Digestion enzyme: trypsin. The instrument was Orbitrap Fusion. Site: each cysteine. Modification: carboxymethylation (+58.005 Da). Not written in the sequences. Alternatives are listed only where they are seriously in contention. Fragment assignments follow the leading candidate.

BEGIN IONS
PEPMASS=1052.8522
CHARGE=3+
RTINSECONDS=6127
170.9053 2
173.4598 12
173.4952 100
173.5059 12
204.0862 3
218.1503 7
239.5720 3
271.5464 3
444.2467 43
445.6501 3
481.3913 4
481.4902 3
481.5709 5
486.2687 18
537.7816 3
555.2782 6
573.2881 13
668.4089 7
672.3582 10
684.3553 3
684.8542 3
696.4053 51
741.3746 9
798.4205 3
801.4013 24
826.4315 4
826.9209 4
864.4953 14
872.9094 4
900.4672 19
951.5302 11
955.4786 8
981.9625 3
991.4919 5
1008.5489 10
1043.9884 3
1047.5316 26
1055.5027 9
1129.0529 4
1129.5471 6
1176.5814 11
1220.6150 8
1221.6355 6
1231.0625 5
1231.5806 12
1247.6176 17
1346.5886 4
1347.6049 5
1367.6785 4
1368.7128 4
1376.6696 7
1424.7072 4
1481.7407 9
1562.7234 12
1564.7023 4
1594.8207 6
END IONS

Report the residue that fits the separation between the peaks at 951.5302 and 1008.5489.
Taking the difference yields 57.0187, in agreement with glycine (G), residue mass 57.0215.

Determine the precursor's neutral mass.
Mass (neutral) 3155.535 Da, computed as (m/z − 1.00728) × 3.

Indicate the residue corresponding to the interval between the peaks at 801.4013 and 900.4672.
Gap: 99.0659 | Match: valine (V) | Residue mass: 99.0684

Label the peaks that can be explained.
218.1503 y2 +AK
444.2467 y4 +PE
573.2881 y5 +E
672.3582 y6 +V
801.4013 y7 +E
900.4672 y8 +V
1047.5316 y9 +F
1176.5814 y10 +E
1247.6176 y11 +A
1376.6696 y12 +E
1562.7234 y14 +GE
1231.0625 y24++
486.2687 b4
696.4053 b6 +PL
864.4953 b8 +PA
951.5302 b9 +S
1008.5489 b10 +G
684.3553 b13++ +PDF
1424.7072 b14 +G
1481.7407 b15 +G
741.3746 b15++
1594.8207 b16 +L
826.4315 b17++ +G
955.4786 b19++ +EE
1055.5027 b21++ +AE
1129.0529 b22++ +F
555.2782 y5-H2O
668.4089 a6
684.8542 b13++ isotope
1129.5471 b22++ isotope

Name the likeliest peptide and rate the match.
RSLEPLPASGPDFGGLGEEAEFVEVEPEAK
Estimated confidence: very strong

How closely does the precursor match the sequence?
The deviation from the calculated m/z of 1052.8506 is +1.5 ppm.